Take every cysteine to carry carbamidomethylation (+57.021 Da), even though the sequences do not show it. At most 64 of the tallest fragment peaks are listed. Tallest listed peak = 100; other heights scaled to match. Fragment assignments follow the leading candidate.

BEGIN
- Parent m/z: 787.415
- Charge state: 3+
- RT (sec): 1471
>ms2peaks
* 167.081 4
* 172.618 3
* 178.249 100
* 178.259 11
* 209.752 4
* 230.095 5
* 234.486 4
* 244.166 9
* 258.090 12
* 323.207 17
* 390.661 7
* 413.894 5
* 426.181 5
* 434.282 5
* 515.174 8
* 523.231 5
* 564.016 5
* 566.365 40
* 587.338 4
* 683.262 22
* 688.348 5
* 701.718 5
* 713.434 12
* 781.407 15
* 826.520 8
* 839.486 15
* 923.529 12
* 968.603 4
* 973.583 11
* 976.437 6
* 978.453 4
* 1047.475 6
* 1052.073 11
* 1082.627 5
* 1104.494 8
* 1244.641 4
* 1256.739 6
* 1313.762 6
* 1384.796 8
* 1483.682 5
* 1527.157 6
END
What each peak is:
- y2+, 244.166
- y5+, 566.365
- y6+, 713.434
- y7+, 826.520
- y8+, 973.583
- y11+, 1256.739
- y12+, 1313.762
- y13+, 1384.796
- y16++, 839.486
- y18++, 923.529
- y20++, 1052.073
- y20+++, 701.718
- b2+, 258.090
- b4+, 515.174
- b6+, 683.262
- b9+, 976.437
- b10+, 1047.475
- b11+, 1104.494
- a2+, 230.095
- prec-H2O+++, 781.407
- int(PPK), 323.207
- int(PCPA), 426.181
- int(PPCPA), 523.231
Possible sequences:
* CPPCPAPPVAGPSVFLFPPKPK (99%)
Formula: C112H170N26O26S2
Theoretical neutral mass: 2359.2221 Da
Backbone bonds with an ion: 11 of 21
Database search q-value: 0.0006
Protein match: Immunoglobulin heavy constant gamma 2 (IGHG2, P01859)
Protein's organism: Homo sapiens
Observed mass: 2359.223 Da
Termini: one end was not made by the enzyme
Order not fixed by the main ion series: C1-P2, P3-C4, P5-A6, P7-V9, P12-V14, P18-K20, P21-K22

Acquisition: Species: Homo sapiens. Conditions of this sample: run type: pooled QC. Enzyme: trypsin. Instrument: Orbitrap Fusion Lumos, HCD.